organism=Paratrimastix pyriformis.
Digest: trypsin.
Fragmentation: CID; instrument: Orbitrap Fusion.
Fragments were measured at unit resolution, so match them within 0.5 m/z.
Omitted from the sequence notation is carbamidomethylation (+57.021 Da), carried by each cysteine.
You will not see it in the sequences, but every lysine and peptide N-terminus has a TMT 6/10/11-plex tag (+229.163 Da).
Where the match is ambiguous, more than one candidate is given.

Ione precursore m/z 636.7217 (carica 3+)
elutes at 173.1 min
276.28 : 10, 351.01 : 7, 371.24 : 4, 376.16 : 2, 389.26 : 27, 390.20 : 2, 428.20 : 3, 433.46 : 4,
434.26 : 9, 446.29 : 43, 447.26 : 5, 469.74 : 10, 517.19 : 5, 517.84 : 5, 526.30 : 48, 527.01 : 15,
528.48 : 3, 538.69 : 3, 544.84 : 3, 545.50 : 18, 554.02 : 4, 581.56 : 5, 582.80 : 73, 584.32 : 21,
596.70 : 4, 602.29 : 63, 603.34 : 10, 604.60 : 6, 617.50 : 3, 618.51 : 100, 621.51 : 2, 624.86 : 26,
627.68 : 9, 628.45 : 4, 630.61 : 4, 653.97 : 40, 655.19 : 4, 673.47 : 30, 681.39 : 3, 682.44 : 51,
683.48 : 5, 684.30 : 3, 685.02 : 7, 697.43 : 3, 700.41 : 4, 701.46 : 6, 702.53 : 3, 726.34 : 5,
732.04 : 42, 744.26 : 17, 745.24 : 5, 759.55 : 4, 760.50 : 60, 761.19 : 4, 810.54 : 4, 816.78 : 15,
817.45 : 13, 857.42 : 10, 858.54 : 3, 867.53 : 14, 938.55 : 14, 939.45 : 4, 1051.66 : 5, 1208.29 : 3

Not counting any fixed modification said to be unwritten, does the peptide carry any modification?
No, nothing to report.

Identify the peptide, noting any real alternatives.
LGPEALGAILAAGVGLTR
P(correct): 99%

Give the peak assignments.
ion	m/z
b_11++	618.51
b_10++	582.80
y_6	602.29
b_15++	760.50
b_13++	682.44
b_9++	526.30
y_4	446.29
b_14++	732.04
b_12++	653.97
y_7	673.47
y_3	389.26
y_6-H2O	584.32
y_5	545.50
y_8	744.26
b_16++	816.78
b_7 or b_17++	867.53
b_8	938.55
y_9	857.42
y_6 isotope	603.34
y_2	276.28
b_7++	434.26
y_4 isotope	447.26
b_9	1051.66
y_8 isotope	745.24
b_8 isotope	939.45
y_3-H2O	371.24
b_6	810.54
b_5	697.43
y_4-H2O	428.20
y_3 isotope	390.20

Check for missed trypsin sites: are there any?
None were missed.

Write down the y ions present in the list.
y2, y3, y4, y5, y6, y7, y8 and y9.

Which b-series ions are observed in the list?
b5, b6, b7, b8, b9, b10, b11, b12, b13, b14, b15 and b16.

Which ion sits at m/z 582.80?
m/z 582.80: b_10++, the first 10 residues (LGPEALGAIL), charge 2+.